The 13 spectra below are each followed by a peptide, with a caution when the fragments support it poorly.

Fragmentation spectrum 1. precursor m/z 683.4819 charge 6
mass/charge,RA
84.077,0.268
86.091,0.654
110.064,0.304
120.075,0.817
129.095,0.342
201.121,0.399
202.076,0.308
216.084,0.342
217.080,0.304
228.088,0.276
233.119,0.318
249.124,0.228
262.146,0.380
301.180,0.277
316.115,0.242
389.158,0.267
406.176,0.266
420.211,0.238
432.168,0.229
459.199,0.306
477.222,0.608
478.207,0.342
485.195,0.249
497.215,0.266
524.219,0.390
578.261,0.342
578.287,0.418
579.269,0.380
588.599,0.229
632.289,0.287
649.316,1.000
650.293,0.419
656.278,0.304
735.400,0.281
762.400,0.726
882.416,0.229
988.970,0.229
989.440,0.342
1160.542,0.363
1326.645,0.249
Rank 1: SNNTSKPSHSVDAHTAEVNC[Carbamidomethyl]LSFNPYSEFILATGSADK
Reliability: 0.60
Runners-up: none
Measured neutral mass: 4094.848 Da
Peak annotations:
- y7, 649.32
- y8, 762.40
- y5, 477.22
- y6, 578.29
- b6, 632.29
- y4, 420.21
- b17 3+, 588.60
- b17 2+, 882.42
- b19 2+, 988.97

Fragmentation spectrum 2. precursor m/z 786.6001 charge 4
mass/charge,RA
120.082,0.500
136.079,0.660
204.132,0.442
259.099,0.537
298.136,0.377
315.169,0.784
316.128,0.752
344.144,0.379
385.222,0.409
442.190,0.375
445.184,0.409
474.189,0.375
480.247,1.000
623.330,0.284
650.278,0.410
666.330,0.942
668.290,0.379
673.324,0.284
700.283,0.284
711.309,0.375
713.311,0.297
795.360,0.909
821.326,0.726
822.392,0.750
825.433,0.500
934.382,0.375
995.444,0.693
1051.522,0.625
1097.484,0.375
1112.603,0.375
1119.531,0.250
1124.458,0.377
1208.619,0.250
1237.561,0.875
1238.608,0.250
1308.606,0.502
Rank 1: SDLFQDDLYPDTAGPEAALEAEEWFEGK
Reliability: 0.90
Runners-up: none
PTMs: none
Chemical formula: C141H199N31O51
Backbone bonds with an ion: 9 of 27
Measured neutral mass: 3142.371 Da
Peak annotations:
- y4, 480.25
- y5, 666.33
- y6, 795.36
- y10, 1237.56
- y3-H2O, 315.17
- internal-EW, 316.13
- b7, 821.33
- y8, 995.44
- y11, 1308.61
- Imm-F, 120.08
- y2, 204.13
- internal-DDL, 344.14
- b3-H2O, 298.14
- internal-PDTAG, 442.19
- b9, 1097.48

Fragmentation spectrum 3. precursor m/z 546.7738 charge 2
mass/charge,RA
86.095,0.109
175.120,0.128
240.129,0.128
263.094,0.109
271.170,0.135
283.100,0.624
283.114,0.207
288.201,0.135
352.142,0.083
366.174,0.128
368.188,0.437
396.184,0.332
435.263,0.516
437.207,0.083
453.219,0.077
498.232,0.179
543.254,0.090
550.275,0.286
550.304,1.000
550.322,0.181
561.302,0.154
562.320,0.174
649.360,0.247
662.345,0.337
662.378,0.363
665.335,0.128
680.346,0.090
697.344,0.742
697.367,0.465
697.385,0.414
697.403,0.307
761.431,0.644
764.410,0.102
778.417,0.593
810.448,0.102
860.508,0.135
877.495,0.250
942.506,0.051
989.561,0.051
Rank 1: [Gln->pyro-Glu]-QGNLFDFLR
Reliability: 0.99
Runners-up: none
PTMs: cyclisation to pyroglutamate on the N-terminus
Chemical formula: C51H73N13O14
Backbone bonds with an ion: 6 of 8
Measured neutral mass: 1091.533 Da
Peak annotations:
- y4, 550.30
- b3, 283.10
- y3, 435.26
- y5, 697.37
- b4, 396.18
- y2, 288.20
- y1, 175.12
- Imm-L/I, 86.10
- y6, 810.45
- b5, 543.25
- y5-NH3, 680.35

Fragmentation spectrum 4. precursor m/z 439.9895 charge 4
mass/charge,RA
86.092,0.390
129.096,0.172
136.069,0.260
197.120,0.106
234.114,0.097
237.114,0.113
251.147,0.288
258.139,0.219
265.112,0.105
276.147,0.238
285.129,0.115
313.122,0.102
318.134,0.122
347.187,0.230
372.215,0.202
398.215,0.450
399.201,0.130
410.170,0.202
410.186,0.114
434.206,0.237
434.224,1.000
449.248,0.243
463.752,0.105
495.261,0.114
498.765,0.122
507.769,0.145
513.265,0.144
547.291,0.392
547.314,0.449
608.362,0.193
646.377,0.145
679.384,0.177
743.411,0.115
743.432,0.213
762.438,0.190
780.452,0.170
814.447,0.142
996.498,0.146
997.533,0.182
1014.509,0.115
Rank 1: IHFPLATYAPVISAEK
Reliability: 0.99
Runners-up: none
PTMs: none
Chemical formula: C84H129N19O22
Backbone bonds with an ion: 12 of 15
Measured neutral mass: 1755.929 Da
Peak annotations:
- y4, 434.22
- b3, 398.22
- y5, 547.31
- b10-H2O 2+, 547.29
- b2, 251.15
- y3, 347.19
- y2-H2O, 258.14
- y7, 743.43
- y7 2+, 372.22
- b5, 608.36
- b7-H2O, 762.44
- b6, 679.38
- b7, 780.45
- b9 2+, 507.77
- y6, 646.38
- y8, 814.45
- b9-H2O 2+, 498.77
- b4, 495.26

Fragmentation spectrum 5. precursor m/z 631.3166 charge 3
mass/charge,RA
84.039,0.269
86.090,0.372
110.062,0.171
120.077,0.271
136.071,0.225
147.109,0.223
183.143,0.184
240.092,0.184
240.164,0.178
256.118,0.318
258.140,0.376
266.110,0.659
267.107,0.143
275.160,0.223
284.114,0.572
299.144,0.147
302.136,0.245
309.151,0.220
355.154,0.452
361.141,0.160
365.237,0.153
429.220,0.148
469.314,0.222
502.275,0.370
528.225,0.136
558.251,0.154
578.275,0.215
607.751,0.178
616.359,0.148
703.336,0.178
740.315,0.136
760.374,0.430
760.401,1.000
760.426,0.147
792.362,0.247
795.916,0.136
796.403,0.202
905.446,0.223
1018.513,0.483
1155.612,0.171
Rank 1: [Acetyl]-GTTAPGPIHLLELC[Carbamidomethyl]DQK
Reliability: 0.90
Runners-up: none
PTMs: acetylation on the N-terminus and carbamidomethylation on C14
Chemical formula: C82H134N22O27S
Backbone bonds with an ion: 5 of 16
Measured neutral mass: 1890.928 Da
Peak annotations:
- y13 2+, 760.40
- y8, 1018.51
- b4-H2O, 355.15
- y2-NH3, 258.14
- y6, 792.36
- b3, 302.14
- y7, 905.45
- y4-NH3 2+, 267.11
- y14 2+, 795.92

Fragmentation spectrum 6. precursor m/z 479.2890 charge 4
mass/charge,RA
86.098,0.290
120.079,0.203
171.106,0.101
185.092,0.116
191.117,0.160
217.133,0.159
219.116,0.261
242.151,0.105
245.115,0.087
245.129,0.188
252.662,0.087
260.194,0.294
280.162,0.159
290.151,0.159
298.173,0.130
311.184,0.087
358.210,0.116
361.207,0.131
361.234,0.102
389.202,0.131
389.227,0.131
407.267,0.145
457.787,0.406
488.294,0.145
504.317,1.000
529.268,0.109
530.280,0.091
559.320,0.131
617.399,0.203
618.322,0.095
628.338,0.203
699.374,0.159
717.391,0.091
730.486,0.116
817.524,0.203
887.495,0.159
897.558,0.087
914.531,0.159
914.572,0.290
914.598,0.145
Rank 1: AFAVVASALGIPSLLPFLK
Reliability: 0.99
Runners-up: none
PTMs: none
Chemical formula: C94H152N20O22
Backbone bonds with an ion: 13 of 18
Measured neutral mass: 1913.127 Da
Peak annotations:
- y4, 504.32
- y8 2+, 457.79
- y2, 260.19
- Imm-L/I, 86.10
- y8, 914.57
- b2, 219.12
- y7, 817.52
- Imm-F, 120.08
- y5, 617.40
- b7-H2O, 628.34
- internal-PF, 245.13
- a2, 191.12
- internal-PF-CO, 217.13
- b3, 290.15
- b8-H2O, 699.37
- b10, 887.50
- b5, 488.29
- y3, 407.27
- b6, 559.32
- y6, 730.49
- internal-PS, 185.09
- internal-LPF, 358.21
- internal-ALG, 242.15
- b8, 717.39
- y8-NH3, 897.56
- y4 2+, 252.66

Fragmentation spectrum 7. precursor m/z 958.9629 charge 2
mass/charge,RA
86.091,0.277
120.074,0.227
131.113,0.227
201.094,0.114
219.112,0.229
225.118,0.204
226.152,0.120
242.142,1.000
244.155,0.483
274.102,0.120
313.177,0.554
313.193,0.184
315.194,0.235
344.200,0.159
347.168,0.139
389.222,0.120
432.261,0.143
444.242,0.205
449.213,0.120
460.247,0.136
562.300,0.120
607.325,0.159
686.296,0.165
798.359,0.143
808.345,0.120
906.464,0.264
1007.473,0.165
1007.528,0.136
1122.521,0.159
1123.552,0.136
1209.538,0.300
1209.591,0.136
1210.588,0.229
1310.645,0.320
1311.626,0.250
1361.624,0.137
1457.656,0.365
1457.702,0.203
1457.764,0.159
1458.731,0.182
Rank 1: LQAFFTSDTGLEYEAPK
Reliability: 0.90
Runners-up: none
PTMs: none
Chemical formula: C88H129N19O29
Backbone bonds with an ion: 9 of 16
Measured neutral mass: 1915.911 Da
Peak annotations:
- b12, 1310.65
- y8, 906.46
- y4, 444.24
- y13, 1457.70
- b3, 313.19
- y10, 1122.52
- b5, 607.33
- a4, 432.26
- b4, 460.25
- y9, 1007.53
- y11, 1209.59

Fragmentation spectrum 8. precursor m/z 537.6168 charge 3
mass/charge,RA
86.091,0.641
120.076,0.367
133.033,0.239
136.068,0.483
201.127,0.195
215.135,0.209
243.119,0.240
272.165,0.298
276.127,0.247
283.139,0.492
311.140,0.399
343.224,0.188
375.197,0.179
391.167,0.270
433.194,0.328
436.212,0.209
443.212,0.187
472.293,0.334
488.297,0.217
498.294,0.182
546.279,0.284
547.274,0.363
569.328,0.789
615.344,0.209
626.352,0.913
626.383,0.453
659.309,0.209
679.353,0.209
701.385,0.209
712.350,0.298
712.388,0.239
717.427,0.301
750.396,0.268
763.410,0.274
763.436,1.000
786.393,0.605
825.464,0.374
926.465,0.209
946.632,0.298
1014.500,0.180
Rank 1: VGILDVDLC[Carbamidomethyl]GPSIPR
Reliability: 0.90
Runners-up: none
PTMs: carbamidomethylation on C9
Chemical formula: C70H119N19O22S
Backbone bonds with an ion: 6 of 14
Measured neutral mass: 1609.829 Da
Peak annotations:
- y6, 626.35
- y7, 786.39
- b8, 825.46
- y4, 472.29
- b7, 712.39
- internal-LDVD, 443.21
- b5, 498.29
- y9, 1014.50

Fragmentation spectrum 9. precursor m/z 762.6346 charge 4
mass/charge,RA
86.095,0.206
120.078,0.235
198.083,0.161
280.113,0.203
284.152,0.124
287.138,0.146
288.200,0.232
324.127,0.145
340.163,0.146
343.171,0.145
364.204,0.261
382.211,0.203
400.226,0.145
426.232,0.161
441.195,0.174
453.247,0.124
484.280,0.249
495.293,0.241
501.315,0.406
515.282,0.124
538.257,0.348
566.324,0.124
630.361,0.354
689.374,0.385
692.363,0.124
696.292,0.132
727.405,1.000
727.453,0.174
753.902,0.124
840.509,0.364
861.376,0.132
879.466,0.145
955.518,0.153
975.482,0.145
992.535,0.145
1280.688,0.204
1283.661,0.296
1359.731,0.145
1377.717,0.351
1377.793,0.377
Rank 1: LGGTALAQC[Carbamidomethyl]FSQLGEHPPDLDLPENLVR
Reliability: 0.90
Runners-up: none
PTMs: carbamidomethylation on C9
Chemical formula: C133H211N37O43S
Backbone bonds with an ion: 8 of 27
Measured neutral mass: 3046.509 Da
Peak annotations:
- y6, 727.41
- y4, 501.32
- y12 2+, 689.37
- y7, 840.51
- y5, 630.36
- y12, 1377.72
- y6 2+, 364.20
- y4-NH3, 484.28
- b6-H2O, 495.29
- Imm-F, 120.08
- Imm-L/I, 86.10
- y11, 1280.69
- b5-H2O, 382.21
- y8, 955.52
- internal-GGTA, 287.14
- b5, 400.23
- y12-H2O, 1359.73
- b7-H2O, 566.32

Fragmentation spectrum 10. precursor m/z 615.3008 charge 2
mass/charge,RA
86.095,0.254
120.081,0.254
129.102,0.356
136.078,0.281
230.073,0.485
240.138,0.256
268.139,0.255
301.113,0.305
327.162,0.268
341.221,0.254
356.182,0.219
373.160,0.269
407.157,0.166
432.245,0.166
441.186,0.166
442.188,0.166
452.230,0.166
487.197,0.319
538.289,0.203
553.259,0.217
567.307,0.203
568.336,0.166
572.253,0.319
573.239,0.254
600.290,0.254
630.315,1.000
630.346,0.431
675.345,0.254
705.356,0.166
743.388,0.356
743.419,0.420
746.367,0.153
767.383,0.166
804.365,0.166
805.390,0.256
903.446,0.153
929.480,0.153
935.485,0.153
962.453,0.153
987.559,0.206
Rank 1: NDAWLPGEATR
Reliability: 0.90
Runners-up: none
PTMs: none
Chemical formula: C53H80N16O18
Backbone bonds with an ion: 4 of 10
Measured neutral mass: 1228.587 Da
Peak annotations:
- y6, 630.32
- b2, 230.07
- y7, 743.42
- b4, 487.20
- b3, 301.11
- Imm-L/I, 86.10
- y8, 929.48

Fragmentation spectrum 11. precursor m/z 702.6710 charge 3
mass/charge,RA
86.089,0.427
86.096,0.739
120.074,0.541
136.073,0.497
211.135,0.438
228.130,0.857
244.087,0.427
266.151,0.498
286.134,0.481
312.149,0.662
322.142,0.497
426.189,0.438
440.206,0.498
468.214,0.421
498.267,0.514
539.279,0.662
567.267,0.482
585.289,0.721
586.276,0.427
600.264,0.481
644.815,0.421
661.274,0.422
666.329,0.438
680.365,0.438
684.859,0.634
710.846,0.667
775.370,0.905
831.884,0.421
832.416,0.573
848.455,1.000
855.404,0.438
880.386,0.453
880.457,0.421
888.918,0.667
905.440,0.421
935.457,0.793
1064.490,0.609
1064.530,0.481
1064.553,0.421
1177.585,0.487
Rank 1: ESLNLEDQIESDESELKK
Reliability: 0.90
Runners-up: none
PTMs: none
Chemical formula: C87H144N22O38
Backbone bonds with an ion: 6 of 17
Measured neutral mass: 2104.991 Da
Peak annotations:
- y13 2+, 775.37
- y8, 935.46
- Imm-L/I, 86.10
- y12 2+, 710.85
- y15 2+, 888.92
- b5-H2O, 539.28
- y10, 1177.59
- y9, 1064.53
- y11-NH3 2+, 644.82

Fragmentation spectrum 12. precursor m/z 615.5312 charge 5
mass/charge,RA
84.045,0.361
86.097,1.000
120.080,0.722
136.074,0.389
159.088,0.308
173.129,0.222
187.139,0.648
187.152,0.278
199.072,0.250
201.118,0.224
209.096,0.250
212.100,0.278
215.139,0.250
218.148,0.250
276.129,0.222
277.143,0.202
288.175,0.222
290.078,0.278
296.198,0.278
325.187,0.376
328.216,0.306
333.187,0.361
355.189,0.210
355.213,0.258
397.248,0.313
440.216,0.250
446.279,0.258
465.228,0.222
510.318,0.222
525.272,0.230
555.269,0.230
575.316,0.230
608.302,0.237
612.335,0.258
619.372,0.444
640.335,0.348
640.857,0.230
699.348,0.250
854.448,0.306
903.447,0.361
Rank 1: TILLSIQSLLGEPNIDSPLNTHAAELWK
Reliability: 0.90
Runners-up: none
PTMs: none
Chemical formula: C139H225N35O43
Backbone bonds with an ion: 8 of 27
Measured neutral mass: 3072.620 Da
Peak annotations:
- Imm-L/I, 86.10
- internal-PNI, 325.19
- Imm-E-H2O, 84.05
- y2, 333.19
- y16 2+, 903.45
- y11 2+, 640.34
- b3, 328.22
- y7, 854.45
- y3, 446.28
- b2, 215.14
- y4, 575.32
- b5-H2O, 510.32

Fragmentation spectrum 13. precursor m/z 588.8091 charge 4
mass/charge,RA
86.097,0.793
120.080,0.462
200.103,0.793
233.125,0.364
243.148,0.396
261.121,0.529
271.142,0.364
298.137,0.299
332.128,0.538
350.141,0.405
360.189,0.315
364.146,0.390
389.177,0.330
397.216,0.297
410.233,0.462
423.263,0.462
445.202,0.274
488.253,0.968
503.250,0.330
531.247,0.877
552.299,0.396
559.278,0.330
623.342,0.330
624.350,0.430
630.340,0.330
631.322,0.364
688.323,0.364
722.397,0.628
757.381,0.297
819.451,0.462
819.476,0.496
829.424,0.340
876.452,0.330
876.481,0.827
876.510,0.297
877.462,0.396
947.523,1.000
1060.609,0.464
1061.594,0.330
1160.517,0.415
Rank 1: AGAAPYVQAFDSLLAGPVAEYLK selected as M+1
Reliability: 0.90
Runners-up: none
PTMs: none
Chemical formula: C110H167N25O32
Backbone bonds with an ion: 12 of 22
Measured neutral mass: 2351.207 Da (M+1 peak)
Peak annotations:
- y9, 947.52
- internal-PYVQ, 488.25
- b6, 531.25
- y8, 876.48
- Imm-L/I, 86.10
- b3, 200.10
- y6, 722.40
- internal-PY, 261.12
- y10, 1060.61
- Imm-F, 120.08
- y7 2+, 410.23
- y3, 423.26
- y7, 819.45
- y5 M+1, 624.35
- b12-H2O, 1160.52
- y4, 552.30
- b4, 271.14
- b9, 829.42
- y5, 623.34
- internal-PYV, 360.19

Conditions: The material is from Homo sapiens. Tryptic digest of 4 µg cell lysate injected directly onto a 2 m, 100 µm i.d. monolithic silica C18 capillary column; 8 h gradient at 500 nL/min; TripleTOF 5600; triplicate measurements. Proteins were digested with trypsin. Spectra were acquired on TripleTOF 5600.